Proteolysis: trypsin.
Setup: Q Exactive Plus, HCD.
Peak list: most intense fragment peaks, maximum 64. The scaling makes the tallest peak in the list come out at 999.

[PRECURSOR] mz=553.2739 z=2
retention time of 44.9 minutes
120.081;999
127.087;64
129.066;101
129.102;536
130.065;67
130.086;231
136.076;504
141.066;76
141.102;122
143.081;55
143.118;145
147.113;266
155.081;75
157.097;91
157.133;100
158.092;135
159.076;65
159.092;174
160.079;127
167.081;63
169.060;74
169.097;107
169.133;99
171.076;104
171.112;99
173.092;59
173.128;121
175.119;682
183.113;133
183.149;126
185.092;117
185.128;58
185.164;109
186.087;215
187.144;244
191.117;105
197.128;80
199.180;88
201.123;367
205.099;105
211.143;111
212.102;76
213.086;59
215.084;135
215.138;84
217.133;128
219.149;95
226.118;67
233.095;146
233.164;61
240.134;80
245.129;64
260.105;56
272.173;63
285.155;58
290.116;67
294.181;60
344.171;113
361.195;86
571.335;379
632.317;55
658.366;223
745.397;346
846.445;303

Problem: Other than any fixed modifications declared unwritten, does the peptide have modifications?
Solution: Nope.

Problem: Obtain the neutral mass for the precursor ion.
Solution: The calculation (m/z − 1.00728) × 2 returns 1104.533 Da.

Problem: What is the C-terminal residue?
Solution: Arginine [R].

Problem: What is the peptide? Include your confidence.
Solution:
  AGMTSSPIWR (confident, 99%)

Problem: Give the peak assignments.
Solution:
mz,ion
129.066,b2
158.092,y1-NH3
159.092,imm. W
175.119,y1
260.105,b3
290.116,int(GMT)
344.171,y2-NH3
361.195,y2
571.335,y4
658.366,y5
745.397,y6
846.445,y7

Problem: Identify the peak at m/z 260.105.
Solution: The signal at m/z 260.105 is annotated b3: the first 3 residues (AGM), charge 1+.

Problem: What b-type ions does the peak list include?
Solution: b2 and b3.